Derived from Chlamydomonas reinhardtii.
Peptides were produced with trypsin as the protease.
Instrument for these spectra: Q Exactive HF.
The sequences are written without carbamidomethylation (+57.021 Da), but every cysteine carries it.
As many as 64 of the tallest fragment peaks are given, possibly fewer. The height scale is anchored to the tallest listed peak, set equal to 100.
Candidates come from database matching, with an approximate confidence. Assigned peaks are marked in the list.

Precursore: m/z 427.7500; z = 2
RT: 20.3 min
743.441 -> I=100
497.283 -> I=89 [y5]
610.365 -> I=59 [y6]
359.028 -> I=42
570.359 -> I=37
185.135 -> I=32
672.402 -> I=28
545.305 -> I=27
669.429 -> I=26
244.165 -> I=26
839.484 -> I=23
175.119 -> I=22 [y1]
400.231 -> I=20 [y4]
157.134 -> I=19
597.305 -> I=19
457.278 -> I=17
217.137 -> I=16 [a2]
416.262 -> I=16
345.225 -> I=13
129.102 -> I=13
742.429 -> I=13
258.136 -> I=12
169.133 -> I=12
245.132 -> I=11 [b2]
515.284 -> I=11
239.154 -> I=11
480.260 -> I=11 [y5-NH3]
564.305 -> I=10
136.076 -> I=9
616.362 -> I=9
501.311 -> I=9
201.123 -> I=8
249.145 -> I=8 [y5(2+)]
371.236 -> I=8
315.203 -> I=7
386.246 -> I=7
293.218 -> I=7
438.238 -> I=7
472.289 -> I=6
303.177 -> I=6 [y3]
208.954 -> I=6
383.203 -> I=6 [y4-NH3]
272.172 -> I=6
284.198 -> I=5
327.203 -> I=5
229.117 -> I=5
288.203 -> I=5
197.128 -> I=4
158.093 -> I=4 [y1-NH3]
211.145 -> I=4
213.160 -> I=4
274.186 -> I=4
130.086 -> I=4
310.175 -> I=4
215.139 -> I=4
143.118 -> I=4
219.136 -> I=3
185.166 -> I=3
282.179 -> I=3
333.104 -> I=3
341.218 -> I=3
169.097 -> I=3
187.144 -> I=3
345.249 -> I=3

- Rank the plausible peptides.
  LMLPPGAR, 99%

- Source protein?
  H(+)-transporting two-sector ATPase (CHLRE_10g461050v5, A8I164), residues 159 to 166.

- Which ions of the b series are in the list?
  b2.